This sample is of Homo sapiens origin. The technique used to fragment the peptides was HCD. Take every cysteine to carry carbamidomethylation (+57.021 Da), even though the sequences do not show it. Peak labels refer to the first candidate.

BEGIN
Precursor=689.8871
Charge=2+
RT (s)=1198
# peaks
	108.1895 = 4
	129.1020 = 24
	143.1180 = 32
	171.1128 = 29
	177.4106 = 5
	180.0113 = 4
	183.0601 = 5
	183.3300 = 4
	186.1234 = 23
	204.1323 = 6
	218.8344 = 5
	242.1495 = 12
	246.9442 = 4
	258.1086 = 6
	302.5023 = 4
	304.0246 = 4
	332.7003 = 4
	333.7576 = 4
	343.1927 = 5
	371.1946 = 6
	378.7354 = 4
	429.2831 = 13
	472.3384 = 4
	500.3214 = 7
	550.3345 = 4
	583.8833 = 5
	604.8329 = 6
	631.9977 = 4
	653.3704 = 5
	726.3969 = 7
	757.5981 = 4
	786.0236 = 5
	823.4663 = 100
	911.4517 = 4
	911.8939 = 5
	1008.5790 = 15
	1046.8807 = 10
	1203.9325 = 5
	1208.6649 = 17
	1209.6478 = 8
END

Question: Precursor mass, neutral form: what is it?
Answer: The m/z less the proton mass (1.00728), all multiplied by 2, is 1377.760 Da.

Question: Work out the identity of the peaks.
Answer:
204.1323 → y2 +GK
429.2831 → y4 +PK
500.3214 → y5 +A
823.4663 → y8 +PPE
1008.5790 → y10 +GK
1208.6649 → y12 +AE
604.8329 → y12^2
171.1128 → b2 +AV
242.1495 → b3 +A
371.1946 → b4 +E
653.3704 → b7 +GKP
129.1020 → y1-18
186.1234 → y2-18
143.1180 → a2
258.1086 → internal AEG

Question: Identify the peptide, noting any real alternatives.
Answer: AVAEGKPPEAPKGK (99%)

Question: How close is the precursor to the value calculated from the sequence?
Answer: Calculated m/z 689.8881 implies an error of -1.4 ppm.